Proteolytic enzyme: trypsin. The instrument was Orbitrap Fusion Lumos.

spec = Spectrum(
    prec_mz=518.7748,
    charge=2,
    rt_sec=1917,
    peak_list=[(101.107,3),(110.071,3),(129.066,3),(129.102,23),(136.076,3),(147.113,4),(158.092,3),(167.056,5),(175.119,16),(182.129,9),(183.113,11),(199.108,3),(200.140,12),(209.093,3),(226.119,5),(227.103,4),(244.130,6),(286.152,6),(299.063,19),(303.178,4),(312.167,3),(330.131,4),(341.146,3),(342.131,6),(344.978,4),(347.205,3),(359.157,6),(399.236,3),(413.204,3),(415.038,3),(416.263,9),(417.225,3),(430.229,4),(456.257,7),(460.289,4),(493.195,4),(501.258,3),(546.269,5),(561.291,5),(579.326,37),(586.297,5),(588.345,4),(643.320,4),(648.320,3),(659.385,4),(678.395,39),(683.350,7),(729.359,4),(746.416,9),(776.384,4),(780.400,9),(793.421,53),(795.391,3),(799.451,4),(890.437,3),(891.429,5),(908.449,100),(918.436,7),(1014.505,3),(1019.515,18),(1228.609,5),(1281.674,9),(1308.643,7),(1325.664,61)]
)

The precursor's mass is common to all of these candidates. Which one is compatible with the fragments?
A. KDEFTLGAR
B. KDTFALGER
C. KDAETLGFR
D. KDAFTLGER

Best fit: A
Matched b and y ion counts: 6 for A, 4 for B, 4 for C and 4 for D.

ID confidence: very high, 99%
Peak annotations: 101.107 [a1], 158.092 [y1-NH3], 175.119 [y1], 226.119 [b2-H2O], 227.103 [b2-NH3], 244.130 [b2], 286.152 [y3-NH3], 303.178 [y3], 399.236 [y4-NH3], 416.263 [y4], 493.195 [internal DEFT], 793.421 [y7], 890.437 [y8-H2O], 891.429 [y8-NH3], 908.449 [y8]